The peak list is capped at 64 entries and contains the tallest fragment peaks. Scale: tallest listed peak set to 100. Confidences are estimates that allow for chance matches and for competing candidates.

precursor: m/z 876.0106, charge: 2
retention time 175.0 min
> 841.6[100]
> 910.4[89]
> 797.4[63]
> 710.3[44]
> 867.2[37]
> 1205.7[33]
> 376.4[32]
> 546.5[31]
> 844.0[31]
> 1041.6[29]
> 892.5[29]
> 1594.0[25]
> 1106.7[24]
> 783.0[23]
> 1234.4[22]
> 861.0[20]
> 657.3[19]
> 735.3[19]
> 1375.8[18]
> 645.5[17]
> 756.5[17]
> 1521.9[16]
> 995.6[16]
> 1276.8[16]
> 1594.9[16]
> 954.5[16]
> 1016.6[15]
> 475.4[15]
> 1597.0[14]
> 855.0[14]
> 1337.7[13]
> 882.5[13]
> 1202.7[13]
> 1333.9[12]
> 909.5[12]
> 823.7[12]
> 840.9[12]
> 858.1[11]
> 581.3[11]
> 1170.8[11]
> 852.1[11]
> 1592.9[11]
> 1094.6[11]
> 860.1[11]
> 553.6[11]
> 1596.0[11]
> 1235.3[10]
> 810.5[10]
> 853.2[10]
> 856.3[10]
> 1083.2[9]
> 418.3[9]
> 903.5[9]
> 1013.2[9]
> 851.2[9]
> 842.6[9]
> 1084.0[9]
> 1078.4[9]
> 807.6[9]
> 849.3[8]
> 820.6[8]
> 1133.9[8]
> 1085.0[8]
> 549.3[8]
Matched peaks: 376.4 = y1 | 418.3 = b2 | 475.4 = y2 | 546.5 = y3 | 581.3 = b3 | 645.5 = y4 | 710.3 = b4 | 797.4 = b5 | 841.6 = y6 | 842.6 = y6 isotope | 867.2 = precursor-H2O++ | 882.5 = a6 | 892.5 = b6-H2O | 910.4 = b6 | 954.5 = y7 | 1041.6 = y8 | 1106.7 = b8 | 1170.8 = y9 | 1205.7 = b9 | 1276.8 = b10 | 1333.9 = y10 | 1375.8 = b11
Putative peptide: [TMT6plex]-GMYESLPVVAVK[TMT6plex] [0.99]
PTMs: a TMT 6/10/11-plex tag on the N-terminus and a TMT 6/10/11-plex tag on K12; Molecular formula: C75[13C]8H137N15[15N]2O21S; Calculated monoisotopic mass: 1750.0105 Da; Mass error: -2.2 ppm; Residues the ladder does not order: G1-M2, P7-V8

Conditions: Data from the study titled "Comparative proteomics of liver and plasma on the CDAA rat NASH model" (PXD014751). Taxonomy: Rattus norvegicus. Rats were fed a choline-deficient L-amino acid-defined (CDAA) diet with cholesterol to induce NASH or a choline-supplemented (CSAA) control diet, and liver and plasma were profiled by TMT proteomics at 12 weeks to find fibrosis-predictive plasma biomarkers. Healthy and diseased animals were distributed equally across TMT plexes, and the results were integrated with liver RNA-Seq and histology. Sample details: strain: Han Wistar (RjHan:WI); time: 12 weeks on diet; diet: CDAA and CSAA animals mixed in one TMT plex. Digested with trypsin. Run on Orbitrap Fusion Lumos, fragmented with CID. Fragment masses are of low resolution, good to about 0.5 m/z.